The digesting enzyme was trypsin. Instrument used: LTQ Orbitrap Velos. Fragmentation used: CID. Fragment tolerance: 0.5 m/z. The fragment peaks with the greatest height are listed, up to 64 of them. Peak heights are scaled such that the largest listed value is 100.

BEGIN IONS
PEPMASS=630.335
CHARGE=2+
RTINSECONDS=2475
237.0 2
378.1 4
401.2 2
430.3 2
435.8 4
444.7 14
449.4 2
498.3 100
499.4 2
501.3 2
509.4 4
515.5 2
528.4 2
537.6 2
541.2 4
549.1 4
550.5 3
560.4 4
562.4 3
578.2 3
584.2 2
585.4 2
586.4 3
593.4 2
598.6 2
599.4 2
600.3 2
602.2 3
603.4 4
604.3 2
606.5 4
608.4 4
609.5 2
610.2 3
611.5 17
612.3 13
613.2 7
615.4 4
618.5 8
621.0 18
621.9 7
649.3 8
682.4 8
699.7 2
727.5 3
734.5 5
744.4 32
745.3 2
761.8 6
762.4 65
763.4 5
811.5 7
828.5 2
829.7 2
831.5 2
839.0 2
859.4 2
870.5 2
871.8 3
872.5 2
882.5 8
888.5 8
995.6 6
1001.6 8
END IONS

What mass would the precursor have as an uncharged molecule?
Computed: 1258.655 Da. Method: (m/z − 1.00728) × 2.

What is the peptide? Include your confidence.
TYLAEALPPER [almost certain]

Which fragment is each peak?
498.3 = y4, 762.4 = b7, 744.4 = b7-H2O, 621.0 = parent-H2O 2+, 611.5 = y5, 682.4 = y6, 649.3 = b6, 882.5 = y8, 811.5 = y7, 995.6 = y9, 763.4 = b7 13C, 560.4 = b5-H2O, 578.2 = b5, 449.4 = b4, 499.4 = y4 13C, 593.4 = y5-H2O, 745.3 = b7-H2O 13C, 401.2 = y3